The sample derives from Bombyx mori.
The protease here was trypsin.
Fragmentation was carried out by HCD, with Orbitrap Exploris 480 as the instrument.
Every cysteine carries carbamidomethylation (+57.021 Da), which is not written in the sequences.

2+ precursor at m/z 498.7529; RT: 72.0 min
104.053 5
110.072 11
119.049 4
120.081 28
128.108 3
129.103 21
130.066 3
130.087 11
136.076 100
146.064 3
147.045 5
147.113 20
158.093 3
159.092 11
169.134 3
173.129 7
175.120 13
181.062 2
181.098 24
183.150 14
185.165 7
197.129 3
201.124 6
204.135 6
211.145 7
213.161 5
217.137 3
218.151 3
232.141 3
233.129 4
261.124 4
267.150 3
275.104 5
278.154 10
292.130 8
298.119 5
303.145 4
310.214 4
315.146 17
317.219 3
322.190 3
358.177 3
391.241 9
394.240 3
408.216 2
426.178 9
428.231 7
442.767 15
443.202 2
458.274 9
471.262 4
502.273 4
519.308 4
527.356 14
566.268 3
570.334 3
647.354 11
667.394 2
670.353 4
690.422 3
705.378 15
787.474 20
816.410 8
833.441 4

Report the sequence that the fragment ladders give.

Given a precursor m/z of 498.7529 and a charge of 2+, the neutral mass equals 995.491 Da.

For the y series, read from the C-terminus and start from water plus a proton (19.018):
y1 147.113: +128.095 = K
y2 278.154: +131.041 = M
y3 391.241: +113.087 = L/I
y5 705.378: +314.137 = a gap that could be Q + W
y6 833.441: +128.063 = Q
From the final y ion to the whole peptide (MH+): 163.06 = Y

Sequence with mass gaps: YQ(314.137 Da)LMK. I and L are not distinguished.

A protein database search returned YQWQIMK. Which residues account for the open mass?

WQ weighs 314.138, for the gap of 314.137.
Whole peptide: calculated 995.490 Da, measured 995.491.

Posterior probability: 0.99
Peak annotations:
104.053	immonium M
129.103	y1-H2O
130.087	y1-NH3
136.076	immonium Y
147.113	y1
159.092	immonium W
261.124	y2-NH3
275.104	b2-NH3
278.154	y2
292.130	b2
391.241	y3
428.231	int(WQI)
443.202	int(QWQ)
502.273	y4-NH3
705.378	y5
816.410	y6-NH3
833.441	y6
Probably mixed in: LPPYPIVAK (2+, m/z 499.31): b2 211.145, y2 218.151, y3 317.219, b4 471.262, y5 527.356, y6 690.422, y7 787.474